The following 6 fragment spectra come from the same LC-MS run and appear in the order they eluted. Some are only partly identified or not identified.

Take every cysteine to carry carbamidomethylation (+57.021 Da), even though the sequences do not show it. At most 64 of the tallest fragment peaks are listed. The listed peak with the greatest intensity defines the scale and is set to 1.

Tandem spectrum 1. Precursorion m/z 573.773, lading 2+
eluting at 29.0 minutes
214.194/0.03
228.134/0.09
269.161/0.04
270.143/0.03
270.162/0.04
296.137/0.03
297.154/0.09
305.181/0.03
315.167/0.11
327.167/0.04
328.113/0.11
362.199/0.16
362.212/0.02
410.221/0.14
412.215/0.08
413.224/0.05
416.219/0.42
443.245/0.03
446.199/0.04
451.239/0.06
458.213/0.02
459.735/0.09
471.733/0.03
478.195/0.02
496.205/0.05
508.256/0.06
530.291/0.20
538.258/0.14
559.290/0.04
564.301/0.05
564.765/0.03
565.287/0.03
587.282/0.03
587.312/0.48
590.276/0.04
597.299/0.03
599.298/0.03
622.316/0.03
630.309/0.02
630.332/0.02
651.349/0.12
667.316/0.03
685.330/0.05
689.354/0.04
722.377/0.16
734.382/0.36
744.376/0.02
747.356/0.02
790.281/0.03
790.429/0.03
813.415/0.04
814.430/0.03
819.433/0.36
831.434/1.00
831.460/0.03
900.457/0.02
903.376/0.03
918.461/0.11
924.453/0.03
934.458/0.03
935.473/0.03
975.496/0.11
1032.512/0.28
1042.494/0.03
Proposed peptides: {"(+26)-EGDPAIYAER": "70%"}
Peak annotations:
214.194/0.03 <unassigned>
228.134/0.09 <unassigned>
269.161/0.04 <unassigned>
270.143/0.03 <unassigned>
270.162/0.04 <unassigned>
296.137/0.03 <unassigned>
297.154/0.09 <unassigned>
305.181/0.03 <unassigned>
315.167/0.11 <unassigned>
327.167/0.04 <unassigned>
328.113/0.11 <b3>
362.199/0.16 <unassigned>
362.212/0.02 <unassigned>
410.221/0.14 <y7 2+>
412.215/0.08 <unassigned>
413.224/0.05 <unassigned>
416.219/0.42 <unassigned>
443.245/0.03 <unassigned>
446.199/0.04 <unassigned>
451.239/0.06 <unassigned>
458.213/0.02 <unassigned>
459.735/0.09 <unassigned>
471.733/0.03 <unassigned>
478.195/0.02 <b5-H2O>
496.205/0.05 <b5>
508.256/0.06 <unassigned>
530.291/0.20 <unassigned>
538.258/0.14 <y4>
559.290/0.04 <unassigned>
564.301/0.05 <unassigned>
564.765/0.03 <parent-H2O 2+>
565.287/0.03 <unassigned>
587.282/0.03 <unassigned>
587.312/0.48 <unassigned>
590.276/0.04 <unassigned>
597.299/0.03 <unassigned>
599.298/0.03 <unassigned>
622.316/0.03 <unassigned>
630.309/0.02 <unassigned>
630.332/0.02 <unassigned>
651.349/0.12 <y5>
667.316/0.03 <unassigned>
685.330/0.05 <unassigned>
689.354/0.04 <unassigned>
722.377/0.16 <y6>
734.382/0.36 <unassigned>
744.376/0.02 <unassigned>
747.356/0.02 <unassigned>
790.281/0.03 <unassigned>
790.429/0.03 <unassigned>
813.415/0.04 <unassigned>
814.430/0.03 <unassigned>
819.433/0.36 <y7>
831.434/1.00 <unassigned>
831.460/0.03 <unassigned>
900.457/0.02 <unassigned>
903.376/0.03 <unassigned>
918.461/0.11 <unassigned>
924.453/0.03 <unassigned>
934.458/0.03 <y8>
935.473/0.03 <unassigned>
975.496/0.11 <unassigned>
1032.512/0.28 <unassigned>
1042.494/0.03 <unassigned>

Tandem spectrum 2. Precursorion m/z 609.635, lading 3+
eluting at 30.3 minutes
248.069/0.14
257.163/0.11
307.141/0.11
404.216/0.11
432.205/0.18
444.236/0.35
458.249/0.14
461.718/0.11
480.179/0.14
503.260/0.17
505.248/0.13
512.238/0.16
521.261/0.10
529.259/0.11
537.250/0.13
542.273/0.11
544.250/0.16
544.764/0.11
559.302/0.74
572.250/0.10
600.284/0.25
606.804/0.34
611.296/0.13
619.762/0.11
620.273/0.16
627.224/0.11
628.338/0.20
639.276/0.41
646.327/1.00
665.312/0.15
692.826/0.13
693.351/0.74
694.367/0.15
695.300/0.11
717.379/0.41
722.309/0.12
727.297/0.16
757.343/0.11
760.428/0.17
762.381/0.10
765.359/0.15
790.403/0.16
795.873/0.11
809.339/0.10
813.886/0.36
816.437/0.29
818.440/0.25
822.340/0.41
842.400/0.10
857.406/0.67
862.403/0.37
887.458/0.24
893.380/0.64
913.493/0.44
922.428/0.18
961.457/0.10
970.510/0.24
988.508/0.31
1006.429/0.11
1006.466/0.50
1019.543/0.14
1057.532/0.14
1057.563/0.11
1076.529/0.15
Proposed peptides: {"LSLEGDHSTPPSAYGS(-h2o)VK": "55%", "LSLEGDHSTPPS(-h2o)AYGSVK": "30%"}
Too few site-determining ions to place the modification firmly.
Peak annotations for the leading candidate:
248.069/0.14 <unassigned>
257.163/0.11 <unassigned>
307.141/0.11 <unassigned>
404.216/0.11 <unassigned>
432.205/0.18 <unassigned>
444.236/0.35 <y9 2+>
458.249/0.14 <unassigned>
461.718/0.11 <b9-H2O 2+>
480.179/0.14 <unassigned>
503.260/0.17 <unassigned>
505.248/0.13 <unassigned>
512.238/0.16 <unassigned>
521.261/0.10 <unassigned>
529.259/0.11 <y11-H2O 2+>
537.250/0.13 <unassigned>
542.273/0.11 <unassigned>
544.250/0.16 <unassigned>
544.764/0.11 <unassigned>
559.302/0.74 <unassigned>
572.250/0.10 <unassigned>
600.284/0.25 <unassigned>
606.804/0.34 <y12 2+>
611.296/0.13 <b12 2+>
619.762/0.11 <unassigned>
620.273/0.16 <unassigned>
627.224/0.11 <unassigned>
628.338/0.20 <unassigned>
639.276/0.41 <unassigned>
646.327/1.00 <unassigned>
665.312/0.15 <unassigned>
692.826/0.13 <y14 2+>
693.351/0.74 <y7>
694.367/0.15 <unassigned>
695.300/0.11 <unassigned>
717.379/0.41 <unassigned>
722.309/0.12 <unassigned>
727.297/0.16 <unassigned>
757.343/0.11 <y15 2+>
760.428/0.17 <unassigned>
762.381/0.10 <unassigned>
765.359/0.15 <unassigned>
790.403/0.16 <y8>
795.873/0.11 <unassigned>
809.339/0.10 <unassigned>
813.886/0.36 <y16 2+>
816.437/0.29 <unassigned>
818.440/0.25 <unassigned>
822.340/0.41 <unassigned>
842.400/0.10 <unassigned>
857.406/0.67 <y17 2+>
862.403/0.37 <unassigned>
887.458/0.24 <y9>
893.380/0.64 <unassigned>
913.493/0.44 <unassigned>
922.428/0.18 <b9-H2O>
961.457/0.10 <unassigned>
970.510/0.24 <y10-H2O>
988.508/0.31 <y10>
1006.429/0.11 <unassigned>
1006.466/0.50 <unassigned>
1019.543/0.14 <unassigned>
1057.532/0.14 <y11-H2O>
1057.563/0.11 <unassigned>
1076.529/0.15 <unassigned>

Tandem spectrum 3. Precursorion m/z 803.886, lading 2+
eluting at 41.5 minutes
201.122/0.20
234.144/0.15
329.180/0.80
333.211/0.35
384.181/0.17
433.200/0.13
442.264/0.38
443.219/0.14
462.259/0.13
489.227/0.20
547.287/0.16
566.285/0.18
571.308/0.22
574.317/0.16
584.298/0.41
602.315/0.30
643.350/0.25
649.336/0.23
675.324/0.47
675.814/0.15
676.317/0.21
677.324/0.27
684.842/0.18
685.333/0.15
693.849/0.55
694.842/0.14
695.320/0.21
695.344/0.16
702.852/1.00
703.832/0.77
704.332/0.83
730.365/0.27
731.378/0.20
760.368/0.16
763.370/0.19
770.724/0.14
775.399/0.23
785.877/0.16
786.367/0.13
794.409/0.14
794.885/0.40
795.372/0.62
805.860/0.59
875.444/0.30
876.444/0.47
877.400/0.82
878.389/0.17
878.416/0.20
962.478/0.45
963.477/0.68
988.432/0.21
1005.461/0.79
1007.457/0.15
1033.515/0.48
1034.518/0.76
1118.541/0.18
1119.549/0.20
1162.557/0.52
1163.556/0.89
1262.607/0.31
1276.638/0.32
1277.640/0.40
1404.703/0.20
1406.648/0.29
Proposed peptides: {"SLGSGSLQNDWEVSK": "99%"}
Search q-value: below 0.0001 | Species: Homo sapiens
Peak annotations:
201.122/0.20 <b2>
234.144/0.15 <y2>
329.180/0.80 <internal SLQ>
333.211/0.35 <y3>
384.181/0.17 <b5-H2O>
433.200/0.13 <unassigned>
442.264/0.38 <unassigned>
443.219/0.14 <unassigned>
462.259/0.13 <y4>
489.227/0.20 <b6>
547.287/0.16 <unassigned>
566.285/0.18 <unassigned>
571.308/0.22 <unassigned>
574.317/0.16 <a7>
584.298/0.41 <b7-H2O>
602.315/0.30 <b7>
643.350/0.25 <unassigned>
649.336/0.23 <unassigned>
675.324/0.47 <y12 2+>
675.814/0.15 <unassigned>
676.317/0.21 <unassigned>
677.324/0.27 <unassigned>
684.842/0.18 <unassigned>
685.333/0.15 <unassigned>
693.849/0.55 <unassigned>
694.842/0.14 <unassigned>
695.320/0.21 <y13-NH3 2+>
695.344/0.16 <unassigned>
702.852/1.00 <unassigned>
703.832/0.77 <y13 2+>
704.332/0.83 <y13 2+ isotope>
730.365/0.27 <b8>
731.378/0.20 <unassigned>
760.368/0.16 <y14 2+>
763.370/0.19 <y6>
770.724/0.14 <unassigned>
775.399/0.23 <unassigned>
785.877/0.16 <unassigned>
786.367/0.13 <unassigned>
794.409/0.14 <unassigned>
794.885/0.40 <parent-H2O 2+>
795.372/0.62 <parent-NH3 2+>
805.860/0.59 <unassigned>
875.444/0.30 <unassigned>
876.444/0.47 <unassigned>
877.400/0.82 <y7>
878.389/0.17 <unassigned>
878.416/0.20 <unassigned>
962.478/0.45 <unassigned>
963.477/0.68 <unassigned>
988.432/0.21 <y8-NH3>
1005.461/0.79 <y8>
1007.457/0.15 <unassigned>
1033.515/0.48 <unassigned>
1034.518/0.76 <unassigned>
1118.541/0.18 <y9>
1119.549/0.20 <y9 isotope>
1162.557/0.52 <unassigned>
1163.556/0.89 <unassigned>
1262.607/0.31 <y11>
1276.638/0.32 <unassigned>
1277.640/0.40 <unassigned>
1404.703/0.20 <unassigned>
1406.648/0.29 <y13>

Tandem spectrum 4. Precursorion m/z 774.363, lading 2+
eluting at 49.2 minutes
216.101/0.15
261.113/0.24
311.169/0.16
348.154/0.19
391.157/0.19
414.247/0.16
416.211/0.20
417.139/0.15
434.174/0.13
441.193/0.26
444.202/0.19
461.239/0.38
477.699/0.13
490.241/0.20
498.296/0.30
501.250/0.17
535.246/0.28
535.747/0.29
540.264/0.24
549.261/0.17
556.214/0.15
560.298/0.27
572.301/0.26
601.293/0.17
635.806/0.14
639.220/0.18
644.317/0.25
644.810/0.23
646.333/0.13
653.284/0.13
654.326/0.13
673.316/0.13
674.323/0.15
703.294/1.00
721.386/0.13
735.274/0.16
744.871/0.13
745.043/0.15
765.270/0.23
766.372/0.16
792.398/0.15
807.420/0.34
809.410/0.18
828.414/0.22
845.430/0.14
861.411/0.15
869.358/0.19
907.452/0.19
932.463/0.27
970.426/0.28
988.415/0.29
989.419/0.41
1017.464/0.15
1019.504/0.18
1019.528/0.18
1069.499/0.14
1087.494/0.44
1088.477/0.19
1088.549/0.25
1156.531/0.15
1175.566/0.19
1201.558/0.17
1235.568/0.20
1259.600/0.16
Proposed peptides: {"FPEEEAPSTVLSQN": "60%"}
Peak annotations:
216.101/0.15 <unassigned>
261.113/0.24 <unassigned>
311.169/0.16 <unassigned>
348.154/0.19 <y3>
391.157/0.19 <unassigned>
414.247/0.16 <unassigned>
416.211/0.20 <unassigned>
417.139/0.15 <unassigned>
434.174/0.13 <unassigned>
441.193/0.26 <unassigned>
444.202/0.19 <y4-NH3>
461.239/0.38 <y4>
477.699/0.13 <unassigned>
490.241/0.20 <unassigned>
498.296/0.30 <unassigned>
501.250/0.17 <unassigned>
535.246/0.28 <unassigned>
535.747/0.29 <unassigned>
540.264/0.24 <unassigned>
549.261/0.17 <unassigned>
556.214/0.15 <unassigned>
560.298/0.27 <y5>
572.301/0.26 <unassigned>
601.293/0.17 <unassigned>
635.806/0.14 <unassigned>
639.220/0.18 <unassigned>
644.317/0.25 <y6-NH3>
644.810/0.23 <unassigned>
646.333/0.13 <unassigned>
653.284/0.13 <unassigned>
654.326/0.13 <unassigned>
673.316/0.13 <unassigned>
674.323/0.15 <unassigned>
703.294/1.00 <b6>
721.386/0.13 <unassigned>
735.274/0.16 <unassigned>
744.871/0.13 <unassigned>
745.043/0.15 <unassigned>
765.270/0.23 <unassigned>
766.372/0.16 <unassigned>
792.398/0.15 <unassigned>
807.420/0.34 <unassigned>
809.410/0.18 <unassigned>
828.414/0.22 <y8-NH3>
845.430/0.14 <y8>
861.411/0.15 <unassigned>
869.358/0.19 <b8-H2O>
907.452/0.19 <unassigned>
932.463/0.27 <unassigned>
970.426/0.28 <b9-H2O>
988.415/0.29 <b9>
989.419/0.41 <unassigned>
1017.464/0.15 <unassigned>
1019.504/0.18 <unassigned>
1019.528/0.18 <unassigned>
1069.499/0.14 <b10-H2O>
1087.494/0.44 <b10>
1088.477/0.19 <unassigned>
1088.549/0.25 <unassigned>
1156.531/0.15 <y11-H2O>
1175.566/0.19 <unassigned>
1201.558/0.17 <unassigned>
1235.568/0.20 <unassigned>
1259.600/0.16 <unassigned>

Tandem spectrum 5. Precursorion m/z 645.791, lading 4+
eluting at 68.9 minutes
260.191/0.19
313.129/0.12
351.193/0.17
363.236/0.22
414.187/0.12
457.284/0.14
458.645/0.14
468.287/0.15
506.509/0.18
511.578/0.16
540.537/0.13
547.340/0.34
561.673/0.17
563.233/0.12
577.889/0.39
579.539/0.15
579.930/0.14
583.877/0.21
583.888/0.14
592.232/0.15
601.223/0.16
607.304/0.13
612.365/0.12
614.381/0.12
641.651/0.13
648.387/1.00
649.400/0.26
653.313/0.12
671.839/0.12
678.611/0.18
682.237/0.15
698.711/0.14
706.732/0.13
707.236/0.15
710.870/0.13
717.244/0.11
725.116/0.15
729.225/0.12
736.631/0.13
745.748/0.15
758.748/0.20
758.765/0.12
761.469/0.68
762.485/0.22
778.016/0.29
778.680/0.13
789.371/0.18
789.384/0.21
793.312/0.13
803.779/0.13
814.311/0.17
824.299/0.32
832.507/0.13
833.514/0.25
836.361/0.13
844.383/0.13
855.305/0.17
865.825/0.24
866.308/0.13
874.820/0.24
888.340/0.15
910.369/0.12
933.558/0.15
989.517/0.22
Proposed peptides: {"TFHETLDCCGSSTLTALTTSVLK with a calcium ion in place of two protons (+37.947 Da) (unlocalised)": "40%"}
Peak annotations:
260.191/0.19 <y2>
313.129/0.12 <unassigned>
351.193/0.17 <unassigned>
363.236/0.22 <unassigned>
414.187/0.12 <unassigned>
457.284/0.14 <unassigned>
458.645/0.14 <unassigned>
468.287/0.15 <unassigned>
506.509/0.18 <unassigned>
511.578/0.16 <unassigned>
540.537/0.13 <unassigned>
547.340/0.34 <y5>
561.673/0.17 <unassigned>
563.233/0.12 <unassigned>
577.889/0.39 <unassigned>
579.539/0.15 <unassigned>
579.930/0.14 <unassigned>
583.877/0.21 <unassigned>
583.888/0.14 <unassigned>
592.232/0.15 <unassigned>
601.223/0.16 <unassigned>
607.304/0.13 <unassigned>
612.365/0.12 <unassigned>
614.381/0.12 <unassigned>
641.651/0.13 <unassigned>
648.387/1.00 <y6>
649.400/0.26 <unassigned>
653.313/0.12 <unassigned>
671.839/0.12 <unassigned>
678.611/0.18 <unassigned>
682.237/0.15 <unassigned>
698.711/0.14 <unassigned>
706.732/0.13 <unassigned>
707.236/0.15 <unassigned>
710.870/0.13 <unassigned>
717.244/0.11 <b12 2+>
725.116/0.15 <unassigned>
729.225/0.12 <unassigned>
736.631/0.13 <unassigned>
745.748/0.15 <unassigned>
758.748/0.20 <unassigned>
758.765/0.12 <b13-H2O 2+>
761.469/0.68 <y7>
762.485/0.22 <unassigned>
778.016/0.29 <y21 3+>
778.680/0.13 <unassigned>
789.371/0.18 <unassigned>
789.384/0.21 <unassigned>
793.312/0.13 <unassigned>
803.779/0.13 <unassigned>
814.311/0.17 <unassigned>
824.299/0.32 <b14 2+>
832.507/0.13 <y8>
833.514/0.25 <unassigned>
836.361/0.13 <unassigned>
844.383/0.13 <unassigned>
855.305/0.17 <unassigned>
865.825/0.24 <b15-H2O 2+>
866.308/0.13 <unassigned>
874.820/0.24 <b15 2+>
888.340/0.15 <unassigned>
910.369/0.12 <unassigned>
933.558/0.15 <y9>
989.517/0.22 <unassigned>

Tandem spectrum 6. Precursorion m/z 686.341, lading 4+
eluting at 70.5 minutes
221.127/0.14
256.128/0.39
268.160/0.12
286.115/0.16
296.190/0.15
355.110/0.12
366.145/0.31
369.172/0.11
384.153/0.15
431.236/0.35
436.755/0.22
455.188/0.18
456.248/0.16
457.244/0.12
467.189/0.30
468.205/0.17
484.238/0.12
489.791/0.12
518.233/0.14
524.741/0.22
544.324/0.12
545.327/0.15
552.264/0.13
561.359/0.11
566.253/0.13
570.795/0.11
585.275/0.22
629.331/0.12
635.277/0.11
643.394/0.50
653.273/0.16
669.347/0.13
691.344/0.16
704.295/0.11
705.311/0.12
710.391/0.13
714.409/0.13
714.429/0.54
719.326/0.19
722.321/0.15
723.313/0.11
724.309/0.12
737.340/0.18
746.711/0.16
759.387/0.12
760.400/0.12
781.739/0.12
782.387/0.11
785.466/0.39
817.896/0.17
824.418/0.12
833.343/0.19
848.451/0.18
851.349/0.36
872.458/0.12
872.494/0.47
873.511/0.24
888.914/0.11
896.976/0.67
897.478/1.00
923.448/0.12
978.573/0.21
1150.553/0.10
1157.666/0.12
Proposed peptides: {"W(diox)FTPASEVPLCGHATLASAAVLFHK": "85%"}
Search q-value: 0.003 | Species: Homo sapiens
Peak annotations:
221.127/0.14 <unassigned>
256.128/0.39 <internal PAS>
268.160/0.12 <unassigned>
286.115/0.16 <unassigned>
296.190/0.15 <unassigned>
355.110/0.12 <unassigned>
366.145/0.31 <b2>
369.172/0.11 <unassigned>
384.153/0.15 <unassigned>
431.236/0.35 <y3>
436.755/0.22 <y8 2+>
455.188/0.18 <unassigned>
456.248/0.16 <unassigned>
457.244/0.12 <unassigned>
467.189/0.30 <b3>
468.205/0.17 <unassigned>
484.238/0.12 <internal PASEV>
489.791/0.12 <unassigned>
518.233/0.14 <unassigned>
524.741/0.22 <unassigned>
544.324/0.12 <y4>
545.327/0.15 <unassigned>
552.264/0.13 <unassigned>
561.359/0.11 <unassigned>
566.253/0.13 <unassigned>
570.795/0.11 <unassigned>
585.275/0.22 <unassigned>
629.331/0.12 <unassigned>
635.277/0.11 <b5>
643.394/0.50 <y5>
653.273/0.16 <unassigned>
669.347/0.13 <unassigned>
691.344/0.16 <unassigned>
704.295/0.11 <b6-H2O>
705.311/0.12 <unassigned>
710.391/0.13 <unassigned>
714.409/0.13 <unassigned>
714.429/0.54 <y6>
719.326/0.19 <unassigned>
722.321/0.15 <b6>
723.313/0.11 <unassigned>
724.309/0.12 <unassigned>
737.340/0.18 <unassigned>
746.711/0.16 <unassigned>
759.387/0.12 <y22 3+>
760.400/0.12 <unassigned>
781.739/0.12 <unassigned>
782.387/0.11 <unassigned>
785.466/0.39 <y7>
817.896/0.17 <unassigned>
824.418/0.12 <unassigned>
833.343/0.19 <b7-H2O>
848.451/0.18 <y16 2+>
851.349/0.36 <b7>
872.458/0.12 <unassigned>
872.494/0.47 <y8>
873.511/0.24 <unassigned>
888.914/0.11 <unassigned>
896.976/0.67 <y17 2+>
897.478/1.00 <y17 2+ isotope>
923.448/0.12 <unassigned>
978.573/0.21 <unassigned>
1150.553/0.10 <unassigned>
1157.666/0.12 <y11>

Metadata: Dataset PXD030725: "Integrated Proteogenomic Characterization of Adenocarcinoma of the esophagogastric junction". The sample originates from Homo sapiens. Sample conditions: material: esophagogastric junction tissue. Proteolytic enzyme: trypsin. Data acquired on autoflex.